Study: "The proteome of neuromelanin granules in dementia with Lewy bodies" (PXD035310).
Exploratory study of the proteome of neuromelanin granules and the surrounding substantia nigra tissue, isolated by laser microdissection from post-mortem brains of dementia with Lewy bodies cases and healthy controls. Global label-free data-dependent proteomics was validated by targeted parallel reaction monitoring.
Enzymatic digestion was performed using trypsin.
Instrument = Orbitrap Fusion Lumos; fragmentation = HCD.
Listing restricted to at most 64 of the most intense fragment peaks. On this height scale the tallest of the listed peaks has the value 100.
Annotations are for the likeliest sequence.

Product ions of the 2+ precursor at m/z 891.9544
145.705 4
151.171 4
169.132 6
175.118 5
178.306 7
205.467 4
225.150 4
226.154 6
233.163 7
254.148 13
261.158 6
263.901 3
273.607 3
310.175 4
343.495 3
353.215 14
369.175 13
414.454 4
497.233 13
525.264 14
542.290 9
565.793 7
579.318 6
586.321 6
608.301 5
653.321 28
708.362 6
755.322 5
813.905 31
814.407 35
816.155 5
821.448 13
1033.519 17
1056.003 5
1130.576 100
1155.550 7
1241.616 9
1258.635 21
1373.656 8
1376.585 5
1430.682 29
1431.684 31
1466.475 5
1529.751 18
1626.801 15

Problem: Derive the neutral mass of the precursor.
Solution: Take the m/z, subtract 1.00728, multiply what remains by 2, and you get 1781.894 Da.

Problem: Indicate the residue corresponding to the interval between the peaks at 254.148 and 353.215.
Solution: With a residue mass of 99.068, valine (V) matches the gap of 99.067.

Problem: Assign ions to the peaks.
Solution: y1 +R at 175.118; y4 +YQI at 579.318; y5 +E at 708.362; y6 +I at 821.448; y8 +PD at 1033.519; y9 +P at 1130.576; y9++ at 565.793; y10 +Q at 1258.635; y11 +D at 1373.656; y12 +G at 1430.682; y13 +V at 1529.751; y14 +P at 1626.801; y14++ at 813.905; b2 +[+57.0215]-VP at 254.148; b3 +V at 353.215; b5 +GD at 525.264; b6 +Q at 653.321; y10-NH3 at 1241.616; a2 at 226.154; int PVGD at 369.175; int PVGDQ at 497.233; y14++ iso1 at 814.407; y12 iso1 at 1431.684

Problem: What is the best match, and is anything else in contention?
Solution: [+57.0215]-VPVGDQPPDIEYQIR
Confidence in the match: 85%

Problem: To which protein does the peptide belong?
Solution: Dynamin-3 (DNM3, Q9UQ16), residues 143 to 157.

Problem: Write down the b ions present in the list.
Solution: b2, b3, b5 and b6.

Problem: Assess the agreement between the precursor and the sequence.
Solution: -0.3 ppm, based on a calculated m/z of 891.9547.